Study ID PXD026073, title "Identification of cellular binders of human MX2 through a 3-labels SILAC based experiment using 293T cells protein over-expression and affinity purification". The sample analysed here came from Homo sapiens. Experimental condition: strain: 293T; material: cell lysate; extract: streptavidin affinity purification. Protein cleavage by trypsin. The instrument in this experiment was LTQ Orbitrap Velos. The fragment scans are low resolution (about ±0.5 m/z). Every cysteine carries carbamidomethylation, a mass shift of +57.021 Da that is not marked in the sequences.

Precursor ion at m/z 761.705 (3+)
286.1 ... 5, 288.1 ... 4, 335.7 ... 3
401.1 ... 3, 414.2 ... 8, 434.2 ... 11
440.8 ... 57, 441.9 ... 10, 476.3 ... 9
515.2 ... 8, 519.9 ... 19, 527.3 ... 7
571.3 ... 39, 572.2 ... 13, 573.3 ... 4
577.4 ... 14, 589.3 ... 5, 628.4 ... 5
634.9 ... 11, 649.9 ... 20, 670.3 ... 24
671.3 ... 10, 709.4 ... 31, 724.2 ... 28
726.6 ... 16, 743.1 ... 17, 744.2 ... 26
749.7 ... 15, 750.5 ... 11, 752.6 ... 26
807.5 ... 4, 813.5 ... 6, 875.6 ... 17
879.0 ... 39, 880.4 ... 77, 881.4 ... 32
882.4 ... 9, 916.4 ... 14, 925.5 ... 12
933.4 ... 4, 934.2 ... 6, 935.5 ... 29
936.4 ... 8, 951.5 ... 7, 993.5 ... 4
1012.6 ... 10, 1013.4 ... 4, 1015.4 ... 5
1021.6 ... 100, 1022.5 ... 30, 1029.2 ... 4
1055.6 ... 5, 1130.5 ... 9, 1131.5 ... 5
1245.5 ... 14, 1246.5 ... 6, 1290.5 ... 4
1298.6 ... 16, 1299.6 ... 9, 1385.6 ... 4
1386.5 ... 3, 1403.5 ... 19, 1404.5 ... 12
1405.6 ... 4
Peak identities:
- y3 +CVR, 434.2
- y4 +H, 571.3
- y4++, 286.1
- y5 +V, 670.3
- y5++, 335.7
- y7 +PL, 880.4
- y7++, 440.8
- y8 +A, 951.5
- y8++, 476.3
- y9++ +S, 519.9
- y10++ +D, 577.4
- y11++ +D, 634.9
- y13++ +TD, 743.1
- y16++ +GQS, 879.0
- y17++ +I, 935.5
- y19++ +GD, 1021.6
- y20+++ +K, 724.2
- b4, 414.2
- b5 +I, 527.3
- b10, 1015.4
- b11 +D, 1130.5
- b12 +D, 1245.5
- b14 +SA, 1403.5
- b16++ +PL, 807.5
- b18++ +VH, 925.5
- y8-H2O, 933.4
- y19-H2O++, 1012.6
- b14-H2O, 1385.6
- b18-H2O++, 916.4
- y4 isotope, 572.2
- y5 isotope, 671.3
- y7 isotope, 881.4
- b11 isotope, 1131.5
- b12 isotope, 1246.5
- b14 isotope, 1404.5
Likeliest peptide: IKGDIGQSTDDDSAPLVHCVR (confidence 0.99)
Modifications: only the fixed ones
Monoisotopic mass: 2282.0961 Da
Cleavages seen: 13 of 20
Protein's organism: Homo sapiens
Precursor neutral mass: 2282.093 Da
Order taken from the database: G3-D4, G6-S8, T9-D10, P15-L16, C19-R21